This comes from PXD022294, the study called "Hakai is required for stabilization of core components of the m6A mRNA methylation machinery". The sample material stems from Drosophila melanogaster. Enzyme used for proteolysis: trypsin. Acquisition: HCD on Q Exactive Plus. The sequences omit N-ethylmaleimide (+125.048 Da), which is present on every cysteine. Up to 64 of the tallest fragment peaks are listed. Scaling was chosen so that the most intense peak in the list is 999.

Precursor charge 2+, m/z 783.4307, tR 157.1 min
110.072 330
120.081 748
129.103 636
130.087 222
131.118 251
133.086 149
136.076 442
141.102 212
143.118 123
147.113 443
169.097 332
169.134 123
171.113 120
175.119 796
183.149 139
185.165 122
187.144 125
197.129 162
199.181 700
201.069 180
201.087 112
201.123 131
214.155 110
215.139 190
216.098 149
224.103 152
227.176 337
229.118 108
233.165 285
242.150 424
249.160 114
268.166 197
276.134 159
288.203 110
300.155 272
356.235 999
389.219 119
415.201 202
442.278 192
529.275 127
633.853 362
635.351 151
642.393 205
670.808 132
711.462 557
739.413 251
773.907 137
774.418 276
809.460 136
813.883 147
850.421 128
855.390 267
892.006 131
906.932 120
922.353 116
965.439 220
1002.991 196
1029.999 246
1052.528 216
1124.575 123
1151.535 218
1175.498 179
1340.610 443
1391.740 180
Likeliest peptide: LGELCVDLRPAVR
Conf.: fairly high, 90%
Not ruled out: none
Mods: only the fixed ones | Elemental formula: C68H116N20O20S | Error: +4.7 ppm | Share of listed intensity explained: 29% | Backbone bonds with an ion: 5 of 12 | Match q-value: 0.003 | Protein: Protein MON2 homolog (mon2, Q9VLT1) | Organism: Drosophila melanogaster | Residues the ladder does not order: L1-G2, L4-D7, L8-R9, P10-V12
Peak annotations: [(175.119, "y1"), (442.278, "y4"), (711.462, "y6"), (356.235, "y6++"), (633.853, "y10++"), (171.113, "b2"), (300.155, "b3"), (855.390, "b7"), (1124.575, "b9"), (1391.740, "b12"), (809.460, "y7-NH3"), (143.118, "a2"), (774.418, "precursor-H2O++"), (268.166, "int PAV")]